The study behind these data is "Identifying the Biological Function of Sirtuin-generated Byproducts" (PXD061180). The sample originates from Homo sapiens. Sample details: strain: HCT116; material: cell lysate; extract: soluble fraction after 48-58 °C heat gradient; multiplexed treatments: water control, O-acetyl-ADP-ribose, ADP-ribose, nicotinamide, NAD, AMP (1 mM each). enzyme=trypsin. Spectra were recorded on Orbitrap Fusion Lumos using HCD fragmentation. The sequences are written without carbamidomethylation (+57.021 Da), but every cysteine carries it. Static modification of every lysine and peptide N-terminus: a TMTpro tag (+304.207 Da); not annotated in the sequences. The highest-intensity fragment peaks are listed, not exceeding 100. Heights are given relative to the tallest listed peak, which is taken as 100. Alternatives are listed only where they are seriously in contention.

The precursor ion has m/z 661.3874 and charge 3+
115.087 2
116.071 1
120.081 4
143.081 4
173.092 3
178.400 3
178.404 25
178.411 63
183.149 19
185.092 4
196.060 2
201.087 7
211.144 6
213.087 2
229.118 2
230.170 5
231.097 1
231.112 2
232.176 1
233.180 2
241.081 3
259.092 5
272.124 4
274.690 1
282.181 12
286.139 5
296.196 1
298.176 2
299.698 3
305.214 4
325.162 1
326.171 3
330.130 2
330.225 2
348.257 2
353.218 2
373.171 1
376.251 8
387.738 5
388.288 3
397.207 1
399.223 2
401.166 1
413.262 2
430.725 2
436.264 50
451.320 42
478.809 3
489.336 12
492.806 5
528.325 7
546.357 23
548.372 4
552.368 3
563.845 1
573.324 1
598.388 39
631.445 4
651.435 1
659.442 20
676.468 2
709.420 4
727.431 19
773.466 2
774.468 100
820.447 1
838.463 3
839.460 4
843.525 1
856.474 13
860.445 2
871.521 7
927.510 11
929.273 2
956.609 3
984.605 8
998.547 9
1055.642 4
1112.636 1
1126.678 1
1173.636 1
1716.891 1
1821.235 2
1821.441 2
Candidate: ALGIDPIAAEEFK
Confidence: secure
Could also be: none
Modified residues: only the fixed ones; Elemental formula: C79[13C]14H150N16[15N]4O26; Monoisotopic mass: 1981.1381 Da; Precursor error: +1.1 ppm; Explained intensity: 67%; Cleavages seen: 12 of 12; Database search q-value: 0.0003; Protein: NAD-capped RNA hydrolase NUDT12 (NUDT12, Q9BQG2); Protein positions: 229-241; Neutral mass: 1981.140 Da; Order not fixed by the main ion series: none
Peak labels: 451.320 -> y1+, 598.388 -> y2+, 299.698 -> y2++, 727.431 -> y3+, 856.474 -> y4+, 927.510 -> y5+, 998.547 -> y6+, 376.251 -> b1+, 489.336 -> b2+, 546.357 -> b3+, 659.442 -> b4+, 774.468 -> b5+, 871.521 -> b6+, 984.605 -> b7+, 1055.642 -> b8+, 1126.678 -> b9+, 709.420 -> y3-H2O+, 838.463 -> y4-H2O+, 348.257 -> a1+, 631.445 -> a4+, 843.525 -> a6+, 956.609 -> a7+, 115.087 -> int AA-CO, 143.081 -> int AA, 173.092 -> int AE-CO, 183.149 -> int PI-CO, 185.092 -> int DP-CO, 201.087 -> int AE, 211.144 -> int PI, 213.087 -> int DP, 229.118 -> int ID, 231.097 -> int EE-CO, 241.081 -> int EE-H2O, 259.092 -> int EE, 272.124 -> int AAE, 282.181 -> int PIA, 286.139 -> int GID, 326.171 -> int IDP, 330.130 -> int AEE, 353.218 -> int PIAA, 397.207 -> int DPIA, 399.223 -> int LGID, 401.166 -> int AAEE, 120.081 -> F immonium, 305.214 -> intact tag